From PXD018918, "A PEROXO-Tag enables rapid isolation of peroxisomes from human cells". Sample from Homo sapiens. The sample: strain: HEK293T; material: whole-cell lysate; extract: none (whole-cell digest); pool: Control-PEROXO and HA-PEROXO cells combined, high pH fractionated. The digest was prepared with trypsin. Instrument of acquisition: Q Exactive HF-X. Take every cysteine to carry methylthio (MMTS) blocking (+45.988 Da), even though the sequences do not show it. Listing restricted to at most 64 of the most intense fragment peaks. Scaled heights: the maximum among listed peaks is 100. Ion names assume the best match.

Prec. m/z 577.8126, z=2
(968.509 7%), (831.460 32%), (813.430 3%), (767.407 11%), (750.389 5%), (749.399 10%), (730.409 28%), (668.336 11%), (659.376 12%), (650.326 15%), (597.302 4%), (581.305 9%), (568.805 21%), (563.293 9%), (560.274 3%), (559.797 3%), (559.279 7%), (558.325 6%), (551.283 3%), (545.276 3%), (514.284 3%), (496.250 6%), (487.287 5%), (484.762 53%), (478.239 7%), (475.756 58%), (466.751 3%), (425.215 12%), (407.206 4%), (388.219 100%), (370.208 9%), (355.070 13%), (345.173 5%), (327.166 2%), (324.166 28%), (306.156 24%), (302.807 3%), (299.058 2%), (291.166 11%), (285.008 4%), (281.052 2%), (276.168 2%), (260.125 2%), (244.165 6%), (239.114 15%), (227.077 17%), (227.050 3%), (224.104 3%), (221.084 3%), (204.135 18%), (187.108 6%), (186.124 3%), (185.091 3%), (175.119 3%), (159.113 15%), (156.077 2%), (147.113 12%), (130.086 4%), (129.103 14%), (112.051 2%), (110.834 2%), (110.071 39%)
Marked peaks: y1 +K at 147.113; y2 +G at 204.135; y3 +S at 291.166; y4 +P at 388.219; y5 +V at 487.287; y6 +A at 558.325; y7 +T at 659.376; y8 +A at 730.409; y9 +T at 831.460; y10 +H at 968.509; y10 2+ at 484.762; b2 +SV at 187.108; b3 +H at 324.166; b4 +T at 425.215; b5 +A at 496.250; b6 +T at 597.302; b7 +A at 668.336; b8 +V at 767.407; y1-H2O at 129.103; y1-NH3 at 130.086; y2-H2O at 186.124; y4-H2O at 370.208; y10-H2O 2+ at 475.756; b3-H2O at 306.156; b4-H2O at 407.206; b5-H2O at 478.239; b7-H2O at 650.326; b8-H2O at 749.399; a2 at 159.113; precursor-H2O 2+ at 568.805; int(PS) at 185.091; int(HT) at 239.114; imm(H) at 110.071
Candidate sequences:
  SVHTATAVPSGK - very strong, 99%
Mods: none | Theoretical neutral mass: 1153.6091 Da | Precursor mass error: +1.3 ppm | Bond coverage: 10 of 11 | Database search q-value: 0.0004 | From protein: DNA polymerase alpha catalytic subunit (POLA1, P09884) | Residues: 195-206 | Observed mass: 1153.611 Da